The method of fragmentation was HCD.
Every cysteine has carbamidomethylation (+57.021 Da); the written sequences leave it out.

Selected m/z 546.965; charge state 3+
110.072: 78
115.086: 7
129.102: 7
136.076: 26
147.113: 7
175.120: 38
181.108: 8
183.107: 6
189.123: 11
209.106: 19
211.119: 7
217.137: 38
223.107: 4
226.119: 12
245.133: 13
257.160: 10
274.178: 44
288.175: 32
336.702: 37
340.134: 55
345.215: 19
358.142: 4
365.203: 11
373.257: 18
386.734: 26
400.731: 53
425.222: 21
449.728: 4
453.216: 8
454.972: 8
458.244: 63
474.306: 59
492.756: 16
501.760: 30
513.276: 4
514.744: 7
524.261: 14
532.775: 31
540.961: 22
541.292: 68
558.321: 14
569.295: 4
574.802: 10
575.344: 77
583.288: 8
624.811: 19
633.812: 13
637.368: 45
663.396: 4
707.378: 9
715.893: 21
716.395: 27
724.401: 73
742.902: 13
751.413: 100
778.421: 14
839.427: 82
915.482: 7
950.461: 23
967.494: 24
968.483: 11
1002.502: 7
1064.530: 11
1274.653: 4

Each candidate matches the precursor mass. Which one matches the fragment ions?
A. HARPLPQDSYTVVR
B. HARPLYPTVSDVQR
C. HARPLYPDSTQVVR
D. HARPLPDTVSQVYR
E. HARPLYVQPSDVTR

A
Ion matches (b and y): 23 for A, 11 for B, 13 for C, 13 for D and 11 for E.

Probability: 0.99
Peak annotations: y1+ = 175.12; y3+ = 373.26; y4+ = 474.31; y5+ = 637.37; y6+ = 724.40; y7+ = 839.43; y8+ = 967.49; y9+ = 1064.53; y9++ = 532.78; y12++ = 715.89; y13++ = 751.41; b2+ = 209.11; b3+ = 365.20; b3++ = 183.11; b5+ = 575.34; b5++ = 288.18; b6++ = 336.70; b7++ = 400.73; b8+ = 915.48; b8++ = 458.24; b9++ = 501.76; b10++ = 583.29; b11++ = 633.81; y2-NH3+ = 257.16; y6-NH3+ = 707.38; y8-NH3+ = 950.46; y9-NH3++ = 524.26; y13-NH3++ = 742.90; b5-NH3+ = 558.32; b8-NH3++ = 449.73; b9-H2O++ = 492.76; b11-H2O++ = 624.81; a2+ = 181.11; precursor-H2O+++ = 540.96; precursor-NH3+++ = 541.29; internal PQ = 226.12; immonium H = 110.07; immonium Y = 136.08; y12++ iso1 = 716.40